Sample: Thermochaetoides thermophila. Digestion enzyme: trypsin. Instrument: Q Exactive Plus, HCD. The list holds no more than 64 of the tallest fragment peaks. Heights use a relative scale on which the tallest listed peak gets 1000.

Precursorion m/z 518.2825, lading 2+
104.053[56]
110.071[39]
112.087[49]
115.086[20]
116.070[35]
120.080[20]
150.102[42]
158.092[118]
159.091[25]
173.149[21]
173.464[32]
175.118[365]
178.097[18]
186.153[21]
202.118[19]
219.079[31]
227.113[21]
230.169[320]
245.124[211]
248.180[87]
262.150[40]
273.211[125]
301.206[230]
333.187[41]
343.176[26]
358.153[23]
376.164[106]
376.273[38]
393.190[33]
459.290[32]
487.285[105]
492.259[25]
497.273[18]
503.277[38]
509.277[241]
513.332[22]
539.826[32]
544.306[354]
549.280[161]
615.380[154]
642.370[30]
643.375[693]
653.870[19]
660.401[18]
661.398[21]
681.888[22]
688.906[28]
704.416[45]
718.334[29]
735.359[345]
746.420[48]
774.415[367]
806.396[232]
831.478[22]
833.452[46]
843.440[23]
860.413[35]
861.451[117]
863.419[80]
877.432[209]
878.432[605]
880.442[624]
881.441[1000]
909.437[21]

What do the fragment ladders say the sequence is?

Precursor m/z 518.2825, charge 2+, neutral mass 1034.550 Da.

Stepping through the y ions from the C-terminus, beginning from water plus a proton (19.018):
y1 175.118: +156.100 = R
y2 262.150: +87.032 = S
y3 393.190: +131.040 = M
y4 492.259: +99.069 = V
y5 549.280: +57.021 = G
y6 735.359: +186.079 = W
MH+ minus the last y ion: 300.20 = A with the terminal +229.16

b ladder, read from the N-terminal end, beginning with a proton (1.007):
b1 301.206: +300.199 = A with the terminal +229.16
b2 487.285: +186.079 = W
b3 544.306: +57.021 = G
b4 643.375: +99.069 = V
b5 774.415: +131.040 = M
b6 861.451: +87.036 = S
From the last b ion up to MH+ less water: 156.10 = R

We match the spectrum to [TMT6plex]-AWGVMSR, calculated mass 1034.553 Da.

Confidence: 99%
Assigned peaks: 104.053 is imm(M) | 112.087 is imm(R-NH3) | 158.092 is y1-NH3 | 159.091 is imm(W) | 175.118 is y1 | 219.079 is internal MS | 230.169 is intact tag | 245.124 is y2-NH3 | 262.150 is y2 | 273.211 is a1 | 301.206 is b1 | 343.176 is internal WGV | 376.164 is y3-NH3 | 393.190 is y3 | 459.290 is a2 | 487.285 is b2 | 492.259 is y4 | 509.277 is prec-H2O++ | 544.306 is b3 | 549.280 is y5 | 615.380 is a4 | 643.375 is b4 | 718.334 is y6-NH3 | 735.359 is y6 | 746.420 is a5 | 774.415 is b5 | 833.452 is a6 | 843.440 is b6-H2O | 861.451 is b6